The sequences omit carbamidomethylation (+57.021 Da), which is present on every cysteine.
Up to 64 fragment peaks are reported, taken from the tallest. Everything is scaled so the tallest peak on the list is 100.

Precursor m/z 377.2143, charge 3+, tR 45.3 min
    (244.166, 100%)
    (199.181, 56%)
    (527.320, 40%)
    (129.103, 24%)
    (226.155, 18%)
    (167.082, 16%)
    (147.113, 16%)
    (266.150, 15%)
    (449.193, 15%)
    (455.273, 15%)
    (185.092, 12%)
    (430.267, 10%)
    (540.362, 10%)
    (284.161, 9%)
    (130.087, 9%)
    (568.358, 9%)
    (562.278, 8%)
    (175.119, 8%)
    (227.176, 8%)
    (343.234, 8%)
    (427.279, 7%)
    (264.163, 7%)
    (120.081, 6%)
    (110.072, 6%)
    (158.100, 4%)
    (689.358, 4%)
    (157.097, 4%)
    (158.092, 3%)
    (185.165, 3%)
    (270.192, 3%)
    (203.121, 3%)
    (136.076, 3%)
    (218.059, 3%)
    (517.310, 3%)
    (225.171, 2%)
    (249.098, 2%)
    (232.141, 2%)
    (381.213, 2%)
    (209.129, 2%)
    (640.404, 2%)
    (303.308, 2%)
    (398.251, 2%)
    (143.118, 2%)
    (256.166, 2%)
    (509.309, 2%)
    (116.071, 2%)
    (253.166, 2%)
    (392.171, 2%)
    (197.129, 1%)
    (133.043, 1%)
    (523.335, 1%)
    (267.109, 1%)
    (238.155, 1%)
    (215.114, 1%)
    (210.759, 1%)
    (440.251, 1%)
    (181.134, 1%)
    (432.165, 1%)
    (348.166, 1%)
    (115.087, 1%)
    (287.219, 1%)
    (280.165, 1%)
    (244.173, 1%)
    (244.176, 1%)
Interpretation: RLQGLLGCGR
Probability: 0.90
Competing matches: none close
Modifications: only the fixed ones
Chemical formula: C46H84N18O13S
Calculated monoisotopic mass: 1128.6186 Da
Precursor error: +2.2 ppm
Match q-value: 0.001
Precursor neutral mass: 1128.621 Da
Peak identities: y(1)+ = 175.119 | y(2)+ = 232.141 | y(3)+ = 392.171 | y(4)+ = 449.193 | y(5)+ = 562.278 | b(2)+ = 270.192 | b(3)+ = 398.251 | b(4)+ = 455.273 | b(5)+ = 568.358 | y(1)-NH3+ = 158.092 | y(2)-NH3+ = 215.114 | y(4)-NH3+ = 432.165 | b(2)-NH3+ = 253.166 | a(4)+ = 427.279 | a(5)+ = 540.362 | C(cam) immonium = 133.043

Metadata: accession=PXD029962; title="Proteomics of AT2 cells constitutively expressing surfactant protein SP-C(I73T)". The sample originates from Mus musculus. Proteomic comparison of isolated lung alveolar type 2 cells from postnatal day 21 mice. Mice carry the surfactant protein C I73T knock-in mutation, with or without AT2-specific Emc3 deletion, and are compared with controls. The aim is to see how Emc3 loss changes the proteome altered by the mutation. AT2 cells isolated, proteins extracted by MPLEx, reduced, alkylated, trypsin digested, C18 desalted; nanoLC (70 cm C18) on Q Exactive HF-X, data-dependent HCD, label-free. The peptides result from digestion with trypsin. The data were collected using HCD fragmentation.